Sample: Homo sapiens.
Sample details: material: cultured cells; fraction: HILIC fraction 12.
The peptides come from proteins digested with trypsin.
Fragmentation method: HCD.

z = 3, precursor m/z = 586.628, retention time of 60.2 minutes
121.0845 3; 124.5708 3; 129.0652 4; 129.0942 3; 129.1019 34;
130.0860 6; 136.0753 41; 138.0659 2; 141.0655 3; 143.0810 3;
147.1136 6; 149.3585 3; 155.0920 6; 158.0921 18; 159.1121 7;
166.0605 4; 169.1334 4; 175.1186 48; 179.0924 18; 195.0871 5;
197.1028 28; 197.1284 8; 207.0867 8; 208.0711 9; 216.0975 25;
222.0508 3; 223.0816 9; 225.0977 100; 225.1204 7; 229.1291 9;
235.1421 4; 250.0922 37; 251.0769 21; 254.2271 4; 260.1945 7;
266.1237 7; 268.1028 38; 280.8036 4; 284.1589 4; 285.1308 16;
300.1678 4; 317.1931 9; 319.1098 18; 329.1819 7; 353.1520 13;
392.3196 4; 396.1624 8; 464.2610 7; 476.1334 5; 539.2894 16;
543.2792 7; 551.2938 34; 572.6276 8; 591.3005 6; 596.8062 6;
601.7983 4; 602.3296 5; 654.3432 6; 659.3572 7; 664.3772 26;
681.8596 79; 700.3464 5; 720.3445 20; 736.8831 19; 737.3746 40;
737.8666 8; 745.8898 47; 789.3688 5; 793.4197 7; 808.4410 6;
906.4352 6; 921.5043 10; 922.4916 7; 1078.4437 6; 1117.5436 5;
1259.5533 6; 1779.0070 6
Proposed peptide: [Carbamyl]-SHQGLDRQELSFAAR
Confidence: firm, 99%
PTMs: carbamylation on the N-terminus; Chemical formula: C73H116N26O25; Monoisotopic mass: 1756.8605 Da; Intensity explained: 45%; Bond coverage: 11 of 14; Taxon: Homo sapiens; Observed mass: 1756.862 Da
Assigned peaks:
143.0810 internal AA
158.0921 y1-NH3
175.1186 y1
229.1291 y2-NH3
250.0922 b2-H2O
266.1237 internal HQ
268.1028 b2
300.1678 y3-NH3
317.1931 y3
396.1624 b3
464.2610 y4
539.2894 y9++
543.2792 y14+++
551.2938 y5
596.8062 y10++
664.3772 y6
681.8596 y12++
736.8831 y13-H2O++
737.3746 y13-NH3++
745.8898 y13++
793.4197 y7